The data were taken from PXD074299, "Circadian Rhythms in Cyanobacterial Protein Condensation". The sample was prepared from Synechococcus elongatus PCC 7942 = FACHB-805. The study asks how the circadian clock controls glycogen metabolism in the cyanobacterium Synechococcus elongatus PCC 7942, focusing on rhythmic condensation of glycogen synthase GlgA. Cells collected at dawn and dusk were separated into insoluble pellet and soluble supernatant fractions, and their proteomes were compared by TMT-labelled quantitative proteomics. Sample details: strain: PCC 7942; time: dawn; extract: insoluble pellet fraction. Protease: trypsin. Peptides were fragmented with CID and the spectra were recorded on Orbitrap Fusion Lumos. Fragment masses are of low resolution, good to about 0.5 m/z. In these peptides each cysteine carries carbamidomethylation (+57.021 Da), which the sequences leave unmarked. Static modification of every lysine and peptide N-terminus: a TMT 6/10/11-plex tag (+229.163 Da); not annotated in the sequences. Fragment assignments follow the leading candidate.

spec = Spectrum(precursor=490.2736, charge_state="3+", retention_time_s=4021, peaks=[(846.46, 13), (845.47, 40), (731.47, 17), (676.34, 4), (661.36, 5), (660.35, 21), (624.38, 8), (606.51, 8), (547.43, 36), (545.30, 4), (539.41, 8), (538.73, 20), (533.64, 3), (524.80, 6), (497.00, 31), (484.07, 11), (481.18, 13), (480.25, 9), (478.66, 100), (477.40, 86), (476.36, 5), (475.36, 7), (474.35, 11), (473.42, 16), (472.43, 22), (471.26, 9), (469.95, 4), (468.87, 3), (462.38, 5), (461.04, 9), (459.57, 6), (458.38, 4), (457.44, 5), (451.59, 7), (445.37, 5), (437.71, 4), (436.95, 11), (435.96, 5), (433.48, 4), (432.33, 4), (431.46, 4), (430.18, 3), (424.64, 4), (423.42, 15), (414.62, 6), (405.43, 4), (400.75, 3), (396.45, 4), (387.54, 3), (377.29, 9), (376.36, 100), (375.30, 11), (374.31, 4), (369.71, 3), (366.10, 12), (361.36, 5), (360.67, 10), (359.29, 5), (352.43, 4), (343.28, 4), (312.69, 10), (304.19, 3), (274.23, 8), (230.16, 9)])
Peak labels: y1-NH3 359.29, y1 376.36, y1 iso1 377.29, y5++ 405.43, b6++ 423.42, y2 477.40, b7++ 497.00, b3 545.30, b8++ 547.43, y3 624.38, b4 660.35, b4 iso1 661.36, b5 731.47, b6 845.47, b6 iso1 846.46
Candidates, best first:
- DLSDANFTK (99%)
Molecular formula: C59[13C]8H107N13[15N]2O21 | Precursor mass error: +1.0 ppm | Share of listed intensity explained: 47% | Backbone bonds with an ion: 6 of 8 | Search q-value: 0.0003 | Protein's organism: Synechococcus elongatus